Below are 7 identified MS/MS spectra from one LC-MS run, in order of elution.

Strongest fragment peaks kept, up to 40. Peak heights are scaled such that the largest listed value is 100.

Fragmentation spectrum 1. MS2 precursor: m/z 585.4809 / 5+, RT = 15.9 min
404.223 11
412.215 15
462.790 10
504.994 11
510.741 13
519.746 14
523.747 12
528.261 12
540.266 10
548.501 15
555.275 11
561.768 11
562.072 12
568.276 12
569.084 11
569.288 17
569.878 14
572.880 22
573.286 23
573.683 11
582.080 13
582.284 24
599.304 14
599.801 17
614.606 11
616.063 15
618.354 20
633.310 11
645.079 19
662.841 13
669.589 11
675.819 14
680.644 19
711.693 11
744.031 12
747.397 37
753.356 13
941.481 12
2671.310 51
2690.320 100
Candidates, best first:
- SM[Oxidation]NNVGRPTRPEAANDAANGHETLTGAR: probable
Monoisotopic mass: 2922.3751 Da
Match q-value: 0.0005
Protein: Probable glycine dehydrogenase (decarboxylating) subunit 2 (gcvPB, A0A0H3CCC5)
Taxon: Caulobacter vibrioides
Residues whose order the peaks leave open: S1-D16, T23-L24, T25-R28
Marked peaks: {"y4+": 404.223, "y10-NH3++": 519.746, "y10++": 528.261, "y11-NH3++": 555.275, "prec-NH3^5": 582.080, "prec-NH3^5 M+1": 582.284, "y12++": 599.304, "y12++ M+1": 599.801, "y6+": 618.354, "b20+++": 680.644, "y7+": 747.397, "y9+": 941.481, "y26-H2O+": 2671.310}

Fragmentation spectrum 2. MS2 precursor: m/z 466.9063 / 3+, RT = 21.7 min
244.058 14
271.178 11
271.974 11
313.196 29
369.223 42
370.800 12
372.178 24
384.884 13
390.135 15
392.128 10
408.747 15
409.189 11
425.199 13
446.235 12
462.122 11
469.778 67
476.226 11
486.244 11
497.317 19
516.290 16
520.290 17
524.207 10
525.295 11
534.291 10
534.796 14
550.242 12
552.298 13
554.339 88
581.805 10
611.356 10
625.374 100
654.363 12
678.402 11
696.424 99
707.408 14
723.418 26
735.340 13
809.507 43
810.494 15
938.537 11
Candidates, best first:
- EAMEEIAAGKPPR: confident
Monoisotopic mass: 1397.6973 Da
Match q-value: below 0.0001
Protein: Phytoene/squalene synthase family protein (CCNA_02066, A0A0H3CB12)
Taxon: Caulobacter vibrioides
Residues whose order the peaks leave open: E1-M3, P11-R13
Marked peaks: {"y6++": 313.196, "y3+": 369.223, "internal EEI": 372.178, "y9++": 469.778, "y4+": 497.317, "y10-H2O++": 525.295, "y10++": 534.291, "y10++ M+1": 534.796, "y5+": 554.339, "y6+": 625.374, "y7+": 696.424, "y8+": 809.507, "y9+": 938.537}

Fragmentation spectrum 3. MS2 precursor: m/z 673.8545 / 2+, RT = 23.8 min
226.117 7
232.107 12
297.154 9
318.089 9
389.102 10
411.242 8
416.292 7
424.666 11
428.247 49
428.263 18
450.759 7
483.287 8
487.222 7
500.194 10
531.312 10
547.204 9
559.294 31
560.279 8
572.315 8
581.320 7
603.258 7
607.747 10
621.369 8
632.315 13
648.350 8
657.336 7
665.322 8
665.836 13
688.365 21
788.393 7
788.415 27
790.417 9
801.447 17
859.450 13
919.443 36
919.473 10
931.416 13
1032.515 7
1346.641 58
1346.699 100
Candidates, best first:
- ADKLMAADDVVAK: probable
Monoisotopic mass: 1345.6912 Da
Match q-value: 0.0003
Protein: Biotin synthase (bioB, B8H640)
Taxon: Caulobacter vibrioides
Residues whose order the peaks leave open: A1-L4, A6-D8, V10-K13
Marked peaks: {"b3-H2O+": 297.154, "y4+": 416.292, "b4+": 428.247, "y5+": 531.312, "b5+": 559.294, "y11-NH3++": 572.315, "y8+": 788.415, "y9+": 919.443, "b9+": 931.416, "prec+": 1346.699}

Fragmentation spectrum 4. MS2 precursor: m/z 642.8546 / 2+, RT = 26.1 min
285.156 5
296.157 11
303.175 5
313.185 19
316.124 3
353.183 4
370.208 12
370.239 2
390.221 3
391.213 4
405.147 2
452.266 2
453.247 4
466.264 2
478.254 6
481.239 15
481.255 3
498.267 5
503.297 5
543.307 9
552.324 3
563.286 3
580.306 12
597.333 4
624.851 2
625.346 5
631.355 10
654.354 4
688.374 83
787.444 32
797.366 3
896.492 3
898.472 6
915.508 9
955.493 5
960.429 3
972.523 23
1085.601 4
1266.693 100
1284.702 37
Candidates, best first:
- QALGQVGGALSQR: confident
Monoisotopic mass: 1283.6946 Da
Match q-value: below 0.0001
Protein: tRNA modification GTPase MnmE (mnmE, B8GW34)
Taxon: Caulobacter vibrioides
Residues whose order the peaks leave open: Q1-A2, G8-A9, L10-S11, Q12-R13
Marked peaks: {"internal GQV": 285.156, "b3-NH3+": 296.157, "y2+": 303.175, "b3+": 313.185, "b4-NH3+": 353.183, "b4+": 370.208, "y10-NH3++": 478.254, "b5-NH3+": 481.239, "b5+": 498.267, "y4+": 503.297, "y11++": 543.307, "b6-NH3+": 580.306, "b6+": 597.333, "y6+": 631.355, "b7+": 654.354, "y7+": 688.374, "y8+": 787.444, "y9-NH3+": 898.472, "y9+": 915.508, "y10-NH3+": 955.493, "y10+": 972.523, "y11+": 1085.601, "prec+": 1284.702}

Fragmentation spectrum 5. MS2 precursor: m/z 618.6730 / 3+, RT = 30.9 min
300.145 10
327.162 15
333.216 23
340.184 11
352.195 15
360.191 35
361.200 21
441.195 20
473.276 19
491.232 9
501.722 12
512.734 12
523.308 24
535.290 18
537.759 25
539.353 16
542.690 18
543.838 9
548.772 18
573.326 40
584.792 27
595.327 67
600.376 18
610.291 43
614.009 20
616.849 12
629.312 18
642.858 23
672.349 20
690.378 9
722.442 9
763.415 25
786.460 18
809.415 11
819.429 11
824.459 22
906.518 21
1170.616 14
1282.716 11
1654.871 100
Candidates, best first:
- AKEEITHPYVIPLESK: probable
Monoisotopic mass: 1852.9935 Da
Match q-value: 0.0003
Protein: 3-methylmercaptopropionyl-CoA ligase (CCNA_01382, A0A0H3C6D9)
Taxon: Caulobacter vibrioides
Residues whose order the peaks leave open: A1-K2, E4-T6, P8-V10, P12-K16
Marked peaks: {"internal PLE": 340.184, "internal ITH": 352.195, "internal PYV": 360.191, "b4-NH3+": 441.195, "internal PYVI": 473.276, "y9++": 523.308, "y5+": 573.326, "b10++": 584.792, "b6+": 672.349, "y12-NH3++": 690.378, "y13++": 763.415, "b7+": 809.415, "y14-NH3++": 819.429, "y14+": 1654.871}

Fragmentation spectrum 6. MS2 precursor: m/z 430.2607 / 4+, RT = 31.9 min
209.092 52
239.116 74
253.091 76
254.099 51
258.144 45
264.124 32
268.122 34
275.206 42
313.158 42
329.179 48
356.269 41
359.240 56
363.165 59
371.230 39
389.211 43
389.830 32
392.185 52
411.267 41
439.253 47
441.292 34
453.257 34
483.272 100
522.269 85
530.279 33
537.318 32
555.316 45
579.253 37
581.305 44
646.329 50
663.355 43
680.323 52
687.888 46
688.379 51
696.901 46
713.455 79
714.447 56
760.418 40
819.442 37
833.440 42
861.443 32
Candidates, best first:
- VILGTVAVHDPELVKK: probable
Monoisotopic mass: 1717.0138 Da
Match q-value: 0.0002
Protein: 1-(5-phosphoribosyl)-5-[(5-phosphoribosylamino)methylideneamino] imidazole-4-carboxamide isomerase (hisA, Q9A230)
Taxon: Caulobacter vibrioides
Residues whose order the peaks leave open: V1-L3, G4-V8, H9-D10, P11-V14
Marked peaks: {"y2+": 275.206, "y8++": 483.272, "y13-H2O++": 687.888, "y13-NH3++": 688.379, "y13++": 696.901, "y6+": 713.455}

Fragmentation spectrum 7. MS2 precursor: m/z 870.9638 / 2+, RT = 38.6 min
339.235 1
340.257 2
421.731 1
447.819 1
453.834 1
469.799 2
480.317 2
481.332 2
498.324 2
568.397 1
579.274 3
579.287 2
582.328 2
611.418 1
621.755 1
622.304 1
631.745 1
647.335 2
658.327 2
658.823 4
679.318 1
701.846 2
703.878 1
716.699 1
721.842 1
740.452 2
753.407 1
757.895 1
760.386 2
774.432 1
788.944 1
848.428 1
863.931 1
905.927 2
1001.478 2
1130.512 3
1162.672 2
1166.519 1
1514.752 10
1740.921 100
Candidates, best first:
- IIISAIEHDAVMETAK: probable
Monoisotopic mass: 1739.9128 Da
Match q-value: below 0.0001
Protein: Cysteine desulfurase (CCNA_01941, A0A0H3CAQ6)
Taxon: Caulobacter vibrioides
Residues whose order the peaks leave open: S4-A5, H8-V11, E13-K16
Marked peaks: {"b3+": 340.257, "b5-H2O+": 480.317, "b5+": 498.324, "y5+": 579.287, "b6+": 611.418, "y11++": 622.304, "b12++": 647.335, "b7+": 740.452, "y14++": 757.895, "y9+": 1001.478, "y10+": 1130.512, "y14+": 1514.752, "prec+": 1740.921}

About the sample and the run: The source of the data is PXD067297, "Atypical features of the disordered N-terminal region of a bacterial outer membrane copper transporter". Organism: Caulobacter vibrioides NA1000. The sample: strain: NA1000; medium: PYE. Digestion enzyme: trypsin. The instrument was timsTOF Pro.